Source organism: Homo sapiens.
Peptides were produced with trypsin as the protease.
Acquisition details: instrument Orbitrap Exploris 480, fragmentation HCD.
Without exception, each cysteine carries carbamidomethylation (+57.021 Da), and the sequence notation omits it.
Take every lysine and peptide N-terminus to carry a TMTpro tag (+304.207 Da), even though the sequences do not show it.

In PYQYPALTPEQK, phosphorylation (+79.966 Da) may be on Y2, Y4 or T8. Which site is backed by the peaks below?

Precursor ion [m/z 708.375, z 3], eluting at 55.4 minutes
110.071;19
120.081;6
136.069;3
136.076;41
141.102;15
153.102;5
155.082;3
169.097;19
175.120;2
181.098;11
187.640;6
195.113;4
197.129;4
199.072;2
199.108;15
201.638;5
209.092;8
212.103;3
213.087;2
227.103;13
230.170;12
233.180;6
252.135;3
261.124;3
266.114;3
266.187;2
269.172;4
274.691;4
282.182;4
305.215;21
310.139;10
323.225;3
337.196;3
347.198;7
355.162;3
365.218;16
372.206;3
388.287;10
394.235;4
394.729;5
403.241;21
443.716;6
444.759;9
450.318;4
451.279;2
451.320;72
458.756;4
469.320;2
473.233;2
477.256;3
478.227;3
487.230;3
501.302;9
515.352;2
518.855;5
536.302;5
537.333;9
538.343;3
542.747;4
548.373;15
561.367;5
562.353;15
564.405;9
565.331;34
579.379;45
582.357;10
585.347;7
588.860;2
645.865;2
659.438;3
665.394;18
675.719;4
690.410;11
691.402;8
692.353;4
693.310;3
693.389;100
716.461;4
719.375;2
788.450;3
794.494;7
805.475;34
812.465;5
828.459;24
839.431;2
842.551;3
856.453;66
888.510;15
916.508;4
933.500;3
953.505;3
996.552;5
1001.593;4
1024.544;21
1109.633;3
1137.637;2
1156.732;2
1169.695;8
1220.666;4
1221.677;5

The modification lies on T8, hence PYQYPALT(ph)PEQK. When tested against b_4 at 856.453, b_5 at 953.505 and b_6 at 1024.544, the placement at T8 holds and the placement at Y4 does not. The evidence from b_2 at 565.331, b_3 at 693.389 and b_4 at 856.453 fits T8 and not Y2.

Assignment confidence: 99%
Fragment annotation: 451.320 (y_1), 579.379 (y_2), 805.475 (y_4), 403.241 (y_4++), 565.331 (b_2), 693.389 (b_3), 856.453 (b_4), 953.505 (b_5), 1024.544 (b_6), 1137.637 (b_7), 561.367 (y_2-H2O), 562.353 (y_2-NH3), 690.410 (y_3-H2O), 788.450 (y_4-NH3), 394.235 (y_4-H2O++), 394.729 (y_4-NH3++), 888.510 (y_5-H3PO4), 444.759 (y_5-H3PO4++), 1001.593 (y_6-H3PO4), 501.302 (y_6-H3PO4++), 1169.695 (y_8-H3PO4), 585.347 (y_8-H3PO4++), 839.431 (b_4-NH3), 1220.666 (b_8-H3PO4), 537.333 (a_2), 665.394 (a_3), 828.459 (a_4), 996.552 (a_6), 1109.633 (a_7), 675.719 (p-H3PO4+++), 141.102 (internal PA-CO), 169.097 (internal PA), 199.108 (internal PE-CO), 209.092 (internal PE-H2O), 227.103 (internal PE), 261.124 (internal YP), 282.182 (internal PAL), 355.162 (internal PEQ), 136.076 (immonium Y), 305.215 (cleaved tag), 1221.677 (b_8-H3PO4 isotope)